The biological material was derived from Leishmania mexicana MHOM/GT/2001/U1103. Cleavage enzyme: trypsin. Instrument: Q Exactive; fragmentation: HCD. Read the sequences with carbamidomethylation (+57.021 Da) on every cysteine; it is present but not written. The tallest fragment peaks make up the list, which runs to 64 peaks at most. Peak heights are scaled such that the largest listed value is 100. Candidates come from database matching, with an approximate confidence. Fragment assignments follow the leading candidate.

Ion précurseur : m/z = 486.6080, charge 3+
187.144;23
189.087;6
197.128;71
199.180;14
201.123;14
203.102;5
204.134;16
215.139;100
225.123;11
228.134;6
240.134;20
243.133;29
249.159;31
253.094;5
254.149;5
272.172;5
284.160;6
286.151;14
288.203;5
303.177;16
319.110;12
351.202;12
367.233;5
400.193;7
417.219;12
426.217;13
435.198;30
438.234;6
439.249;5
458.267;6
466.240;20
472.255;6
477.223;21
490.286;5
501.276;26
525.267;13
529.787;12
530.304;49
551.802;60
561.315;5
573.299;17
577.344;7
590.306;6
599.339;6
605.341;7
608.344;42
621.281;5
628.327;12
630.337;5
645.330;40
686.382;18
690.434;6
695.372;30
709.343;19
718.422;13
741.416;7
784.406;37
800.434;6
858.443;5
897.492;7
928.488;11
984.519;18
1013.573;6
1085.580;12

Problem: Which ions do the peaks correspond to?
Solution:
y2+ +QR 303.177
y3+ +N 417.219
y4+ +L 530.304
y5+ +D 645.330
y8++ +SLR 501.276
y9++ +T 551.802
y10++ +L 608.344
b2+ +EL 243.133
y2-NH3+ 286.151
y3-NH3+ 400.193
y6-NH3+ 784.406
y7-NH3+ 897.492
y8-NH3+ 984.519
y10-H2O++ 599.339
b2-H2O+ 225.123
a2+ 215.139
internal TS 189.087
internal SL 201.123
internal LN 228.134

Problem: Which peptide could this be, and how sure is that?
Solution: ELLTSLRDLNQR, firm

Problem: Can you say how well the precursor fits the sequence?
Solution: Against the calculated m/z of 486.6072, the error is +1.6 ppm.

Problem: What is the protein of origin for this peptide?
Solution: Flagellar attachment zone protein 1 conserved domain-containing protein (LMXM_33_2570, E9B548), residues 530 to 541.